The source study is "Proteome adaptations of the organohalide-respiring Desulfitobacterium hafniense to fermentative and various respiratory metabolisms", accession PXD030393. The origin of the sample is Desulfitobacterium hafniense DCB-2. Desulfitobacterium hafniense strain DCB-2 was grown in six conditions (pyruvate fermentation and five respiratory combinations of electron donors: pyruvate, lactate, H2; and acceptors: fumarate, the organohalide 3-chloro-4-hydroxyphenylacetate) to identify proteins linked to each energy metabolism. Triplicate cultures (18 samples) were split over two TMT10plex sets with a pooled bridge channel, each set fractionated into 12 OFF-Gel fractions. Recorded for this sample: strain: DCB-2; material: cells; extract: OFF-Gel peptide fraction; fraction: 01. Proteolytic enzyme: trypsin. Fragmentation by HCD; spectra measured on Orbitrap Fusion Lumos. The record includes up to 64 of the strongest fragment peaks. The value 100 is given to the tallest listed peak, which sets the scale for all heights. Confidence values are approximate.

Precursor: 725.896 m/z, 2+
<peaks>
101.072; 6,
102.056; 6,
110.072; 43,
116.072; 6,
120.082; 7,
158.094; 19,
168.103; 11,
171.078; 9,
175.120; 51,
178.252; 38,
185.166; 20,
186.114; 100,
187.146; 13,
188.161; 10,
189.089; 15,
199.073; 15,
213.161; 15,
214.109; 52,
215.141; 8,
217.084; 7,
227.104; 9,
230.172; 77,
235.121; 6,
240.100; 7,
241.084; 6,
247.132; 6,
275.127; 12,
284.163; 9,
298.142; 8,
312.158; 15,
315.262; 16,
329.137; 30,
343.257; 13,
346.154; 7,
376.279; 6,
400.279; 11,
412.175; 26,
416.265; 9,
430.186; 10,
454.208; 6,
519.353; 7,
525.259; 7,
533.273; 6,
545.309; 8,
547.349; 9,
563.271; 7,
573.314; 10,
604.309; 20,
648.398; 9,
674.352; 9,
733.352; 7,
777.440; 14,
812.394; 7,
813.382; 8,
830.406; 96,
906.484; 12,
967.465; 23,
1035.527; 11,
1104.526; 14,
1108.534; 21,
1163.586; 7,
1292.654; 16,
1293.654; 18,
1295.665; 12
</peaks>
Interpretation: [TMT6plex]-IGFTEEEQLR 99%
Mods: a TMT 6/10/11-plex tag on the N-terminus; Share of listed intensity explained: 29%; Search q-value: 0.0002; Protein: DUF3800 domain-containing protein (Dhaf_2004, B8FRC6); Protein positions: 66-75; Stretches of unproven order: none
Marked peaks:
- 101.072: Q immonium
- 102.056: E immonium
- 120.082: F immonium
- 158.094: y1-NH3
- 175.120: y1
- 230.172: intact tag
- 315.262: a1
- 343.257: b1
- 400.279: b2
- 416.265: y3
- 519.353: a3
- 545.309: y4
- 547.349: b3
- 648.398: b4
- 674.352: y5
- 777.440: b5
- 906.484: b6
- 1035.527: b7
- 1108.534: y9
- 1163.586: b8